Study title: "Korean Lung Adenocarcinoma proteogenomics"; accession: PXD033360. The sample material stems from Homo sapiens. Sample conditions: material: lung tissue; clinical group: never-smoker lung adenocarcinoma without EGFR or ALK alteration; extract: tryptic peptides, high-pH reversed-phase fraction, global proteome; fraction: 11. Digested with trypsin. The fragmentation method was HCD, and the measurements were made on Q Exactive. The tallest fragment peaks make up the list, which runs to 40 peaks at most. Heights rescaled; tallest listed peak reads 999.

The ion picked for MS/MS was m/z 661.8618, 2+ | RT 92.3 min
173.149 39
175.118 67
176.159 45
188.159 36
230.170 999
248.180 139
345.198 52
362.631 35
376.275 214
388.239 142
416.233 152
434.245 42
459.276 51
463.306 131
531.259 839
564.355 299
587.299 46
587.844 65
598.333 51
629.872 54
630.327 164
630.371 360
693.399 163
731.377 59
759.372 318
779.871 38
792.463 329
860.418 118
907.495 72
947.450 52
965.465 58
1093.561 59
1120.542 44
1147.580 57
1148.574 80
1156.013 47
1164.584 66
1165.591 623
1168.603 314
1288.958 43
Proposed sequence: [+229.1629]-GEDVETSK[+229.1629] (very strong)
Explained intensity: 62%
Backbone bonds with an ion: 6 of 7
From protein: Endothelial differentiation-related factor 1 (EDF1, O60869)
Protein's organism: Homo sapiens
Observed mass: 1321.709 Da
Order not fixed by the main ion series: G1-E2
Peak labels: 230.170 cleaved tag | 376.275 y1 | 388.239 a2 | 416.233 b2 | 463.306 y2 | 531.259 b3 | 564.355 y3 | 630.327 b4 | 693.399 y4 | 731.377 a5 | 759.372 b5 | 792.463 y5 | 860.418 b6 | 907.495 y6 | 947.450 b7